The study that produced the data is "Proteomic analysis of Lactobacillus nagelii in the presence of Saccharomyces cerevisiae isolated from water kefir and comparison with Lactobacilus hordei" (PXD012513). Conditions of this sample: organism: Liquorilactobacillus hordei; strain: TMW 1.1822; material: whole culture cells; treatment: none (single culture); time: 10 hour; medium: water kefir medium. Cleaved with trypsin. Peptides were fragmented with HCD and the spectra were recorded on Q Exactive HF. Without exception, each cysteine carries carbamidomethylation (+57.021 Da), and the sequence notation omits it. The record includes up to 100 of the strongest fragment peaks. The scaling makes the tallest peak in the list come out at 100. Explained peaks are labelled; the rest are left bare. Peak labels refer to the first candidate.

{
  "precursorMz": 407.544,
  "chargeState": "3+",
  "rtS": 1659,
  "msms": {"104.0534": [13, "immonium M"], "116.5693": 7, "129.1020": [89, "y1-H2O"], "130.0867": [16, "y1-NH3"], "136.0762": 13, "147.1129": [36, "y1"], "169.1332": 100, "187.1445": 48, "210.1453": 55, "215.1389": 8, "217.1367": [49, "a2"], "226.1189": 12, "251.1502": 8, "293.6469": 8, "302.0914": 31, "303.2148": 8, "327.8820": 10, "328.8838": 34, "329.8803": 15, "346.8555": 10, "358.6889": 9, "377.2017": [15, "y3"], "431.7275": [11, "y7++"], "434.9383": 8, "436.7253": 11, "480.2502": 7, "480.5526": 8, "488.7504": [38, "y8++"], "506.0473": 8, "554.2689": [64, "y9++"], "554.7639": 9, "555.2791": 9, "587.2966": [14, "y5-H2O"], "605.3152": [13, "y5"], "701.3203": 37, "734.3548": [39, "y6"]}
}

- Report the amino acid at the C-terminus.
  Lysine, i.e. K.

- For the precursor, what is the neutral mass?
  1219.610 Da, calculated as (m/z − 1.00728) × 3.

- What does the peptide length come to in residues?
  The peptide has 10 residues.

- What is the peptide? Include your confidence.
  LMNKEEVTEK 0.99